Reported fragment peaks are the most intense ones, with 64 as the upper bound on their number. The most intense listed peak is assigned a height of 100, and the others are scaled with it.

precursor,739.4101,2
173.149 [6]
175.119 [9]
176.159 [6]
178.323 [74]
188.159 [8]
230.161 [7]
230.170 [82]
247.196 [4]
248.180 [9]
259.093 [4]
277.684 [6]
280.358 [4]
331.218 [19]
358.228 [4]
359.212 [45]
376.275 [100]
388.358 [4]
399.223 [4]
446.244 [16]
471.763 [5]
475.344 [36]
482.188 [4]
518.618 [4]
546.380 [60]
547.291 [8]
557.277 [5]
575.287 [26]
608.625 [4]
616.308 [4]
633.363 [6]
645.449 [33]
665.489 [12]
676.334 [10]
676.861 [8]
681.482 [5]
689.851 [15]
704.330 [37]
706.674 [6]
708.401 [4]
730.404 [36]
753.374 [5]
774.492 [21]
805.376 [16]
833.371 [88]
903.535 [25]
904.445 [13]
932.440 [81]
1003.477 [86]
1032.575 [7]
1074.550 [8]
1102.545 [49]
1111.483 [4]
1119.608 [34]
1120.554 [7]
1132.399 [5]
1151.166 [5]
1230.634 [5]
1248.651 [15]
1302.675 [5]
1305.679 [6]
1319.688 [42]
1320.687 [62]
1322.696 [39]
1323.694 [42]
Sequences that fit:
1. [+229.1629]-ESEEEVAVK[+229.1629], probability 99%
Modifications: a TMT 6/10/11-plex tag on the N-terminus and a TMT 6/10/11-plex tag on K9
Chemical formula: C58[13C]8H110N12[15N]2O23
Calculated monoisotopic mass: 1476.8077 Da
Stretches of unproven order: none
Fragment assignments:
m/z 230.17: tag ion
m/z 259.09: EE internal
m/z 331.22: a1
m/z 359.21: b1
m/z 376.28: y1
m/z 399.22: EVAV internal
m/z 446.24: b2
m/z 475.34: y2
m/z 546.38: y3
m/z 547.29: a3
m/z 557.28: b3-H2O
m/z 575.29: b3
m/z 645.45: y4
m/z 676.33: a4
m/z 704.33: b4
m/z 730.40: precursor-H2O^2+
m/z 774.49: y5
m/z 805.38: a5
m/z 833.37: b5
m/z 903.54: y6
m/z 904.45: a6
m/z 932.44: b6
m/z 1003.48: b7
m/z 1032.58: y7
m/z 1074.55: a8
m/z 1102.55: b8
m/z 1119.61: y8

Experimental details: Species of origin: Mus musculus. Conditions of this sample: strain: C57BL/6J; material: quadriceps muscle; extract: TiO2 phosphopeptide enrichment (acetyl-lysine flow-through); sex: male; mixed groups: young, aged, aged + Corylin, pooled reference. Cleavage enzyme: trypsin. Measured on Orbitrap Fusion Lumos.